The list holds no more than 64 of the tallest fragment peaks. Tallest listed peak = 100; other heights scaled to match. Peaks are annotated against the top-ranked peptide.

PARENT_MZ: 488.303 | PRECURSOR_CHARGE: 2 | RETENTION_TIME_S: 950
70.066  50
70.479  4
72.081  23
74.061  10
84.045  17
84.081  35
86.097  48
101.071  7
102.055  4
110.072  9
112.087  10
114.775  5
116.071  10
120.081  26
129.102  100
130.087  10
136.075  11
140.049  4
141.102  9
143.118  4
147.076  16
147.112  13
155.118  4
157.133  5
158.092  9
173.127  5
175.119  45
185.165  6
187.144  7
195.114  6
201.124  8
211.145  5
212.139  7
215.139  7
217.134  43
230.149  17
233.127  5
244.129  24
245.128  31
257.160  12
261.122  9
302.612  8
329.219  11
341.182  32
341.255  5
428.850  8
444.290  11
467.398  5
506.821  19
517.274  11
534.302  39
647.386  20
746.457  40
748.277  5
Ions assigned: y1 at 175.12, y4 at 534.30, y5 at 647.39, y6 at 746.46, b2 at 230.15, b3 at 329.22, y1-NH3 at 158.09, y2-NH3 at 257.16, y4-NH3 at 517.27, b2-H2O at 212.14, a1 at 74.06, internal KVI at 341.26, Imm-P at 70.07, Imm-V at 72.08, Imm-K-NH3 at 84.08, Imm-L/I at 86.10, Imm-R-NH3 at 112.09, Imm-Y at 136.08
Best hit: TKVIPYVR
Probability correct: 0.98
Mods: none
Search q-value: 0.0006
Organism: Bos taurus
Neutral mass: 974.591 Da
Residues the ladder does not order: T1-K2, P5-V7

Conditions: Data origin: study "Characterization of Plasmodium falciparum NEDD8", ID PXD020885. The biological material was derived from Saccharomyces cerevisiae. Sample details: strain: BY4741; material: anti-HA immunoprecipitate of cell lysate; genotype: rub1 deletion expressing HA-tagged yeast Rub1; treatment: anti-HA immunoprecipitation; medium: YPD; extract: in-gel tryptic digest. Digestion: trypsin. Recorded with HCD fragmentation (instrument: Q Exactive HF).